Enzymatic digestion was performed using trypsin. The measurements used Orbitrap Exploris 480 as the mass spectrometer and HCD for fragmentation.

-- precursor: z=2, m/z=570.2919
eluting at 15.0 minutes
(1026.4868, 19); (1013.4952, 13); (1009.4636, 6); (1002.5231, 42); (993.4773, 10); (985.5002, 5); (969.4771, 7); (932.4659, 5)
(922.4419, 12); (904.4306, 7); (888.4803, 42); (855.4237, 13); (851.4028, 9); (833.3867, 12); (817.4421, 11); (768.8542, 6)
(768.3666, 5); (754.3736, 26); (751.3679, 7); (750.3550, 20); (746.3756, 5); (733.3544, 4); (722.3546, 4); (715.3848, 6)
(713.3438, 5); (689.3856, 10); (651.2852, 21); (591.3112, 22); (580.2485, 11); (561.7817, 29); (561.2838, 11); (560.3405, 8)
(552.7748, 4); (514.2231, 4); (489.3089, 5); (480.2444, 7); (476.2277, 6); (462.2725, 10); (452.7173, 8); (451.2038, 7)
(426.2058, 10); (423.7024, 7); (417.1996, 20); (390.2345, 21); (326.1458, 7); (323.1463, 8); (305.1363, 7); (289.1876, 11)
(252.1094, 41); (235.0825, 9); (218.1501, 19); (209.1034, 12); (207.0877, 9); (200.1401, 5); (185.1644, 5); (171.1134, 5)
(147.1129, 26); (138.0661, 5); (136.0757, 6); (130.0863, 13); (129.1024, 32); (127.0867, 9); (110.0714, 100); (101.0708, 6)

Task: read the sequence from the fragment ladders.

The precursor sits at m/z 570.2919 with charge 2+, so the neutral mass is 1138.569 Da.

y ions in order from the C-terminus, measured from water plus a proton (19.018):
y 462.2725: +443.2547 = a gap, left open
y 591.3112: +129.0387 = E
y 754.3736: +163.0624 = Y
y 855.4237: +101.0501 = T
y 969.4771: +114.0534 = N
y 1026.4868: +57.0097 = G
Between the last y ion and the whole peptide (MH+): 113.09 = L/I

That gives LGNTYE<443.2547>; these steps do not settle the rest. L is written for L/I.

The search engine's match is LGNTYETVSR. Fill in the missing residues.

Gap 443.2547 -> TVSR (443.249)
Calculated mass 1138.562 Da; observed 1138.569 Da.

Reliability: high
Interpreted peaks: {"y4": 462.2725, "y5": 591.3112, "y6": 754.3736, "y7": 855.4237, "y8": 969.4771, "y9": 1026.4868, "b2": 171.1134, "y8-H2O 2+": 476.2277, "y9-NH3": 1009.4636, "precursor-H2O 2+": 561.2838, "precursor-NH3 2+": 561.7817, "Y immonium": 136.0757}